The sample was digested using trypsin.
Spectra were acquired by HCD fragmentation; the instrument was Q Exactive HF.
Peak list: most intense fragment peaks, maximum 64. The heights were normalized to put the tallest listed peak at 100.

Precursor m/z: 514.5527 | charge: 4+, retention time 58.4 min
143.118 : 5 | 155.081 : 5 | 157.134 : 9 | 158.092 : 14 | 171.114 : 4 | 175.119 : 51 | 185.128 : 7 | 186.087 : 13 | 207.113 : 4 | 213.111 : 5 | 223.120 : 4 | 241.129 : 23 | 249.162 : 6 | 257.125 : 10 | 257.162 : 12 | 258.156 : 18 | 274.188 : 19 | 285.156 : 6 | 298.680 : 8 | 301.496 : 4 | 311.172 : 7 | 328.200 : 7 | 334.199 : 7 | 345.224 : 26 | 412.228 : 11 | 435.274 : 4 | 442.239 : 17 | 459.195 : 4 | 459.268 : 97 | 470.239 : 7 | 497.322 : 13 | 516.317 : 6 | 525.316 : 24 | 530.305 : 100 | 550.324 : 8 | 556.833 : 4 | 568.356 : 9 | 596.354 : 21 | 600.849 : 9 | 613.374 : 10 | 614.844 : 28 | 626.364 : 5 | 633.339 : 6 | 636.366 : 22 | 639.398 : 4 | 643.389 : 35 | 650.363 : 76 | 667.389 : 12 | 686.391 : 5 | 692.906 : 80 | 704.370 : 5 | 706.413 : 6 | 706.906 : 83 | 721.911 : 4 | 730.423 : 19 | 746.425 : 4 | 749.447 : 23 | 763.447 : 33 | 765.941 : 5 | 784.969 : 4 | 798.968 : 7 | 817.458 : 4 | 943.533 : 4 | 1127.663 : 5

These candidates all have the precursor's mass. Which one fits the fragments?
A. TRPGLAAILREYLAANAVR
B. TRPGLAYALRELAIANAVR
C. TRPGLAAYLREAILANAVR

Candidate C.

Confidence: near certain, 99%
Ions assigned: 143.118: internal GL-28, 155.081: internal PG, 157.134: internal LA-28, 158.092: y1-17, 171.114: internal GL, 175.119: y1, 185.128: internal LA, 186.087: internal AN, 241.129: b2-17, 257.125: internal ANA, 257.162: y2-17, 258.156: b2, 274.188: y2, 285.156: internal NAV, 298.680: b6^2+, 328.200: y3-17, 334.199: b7^2+, 345.224: y3, 412.228: b4, 442.239: y4-17, 459.268: y4, 497.322: a5, 525.316: b5, 530.305: y5, 550.324: b10^2+, 556.833: y10^2+, 568.356: a6, 596.354: b6, 613.374: y11^2+, 614.844: b11^2+, 626.364: y6-17, 639.398: a7, 643.389: y6, 650.363: b12^2+, 667.389: b7, 686.391: y12-17^2+, 706.906: b13^2+, 721.911: y13-17^2+, 730.423: y13^2+, 763.447: b14^2+, 765.941: y14^2+, 798.968: b15^2+, 943.533: b9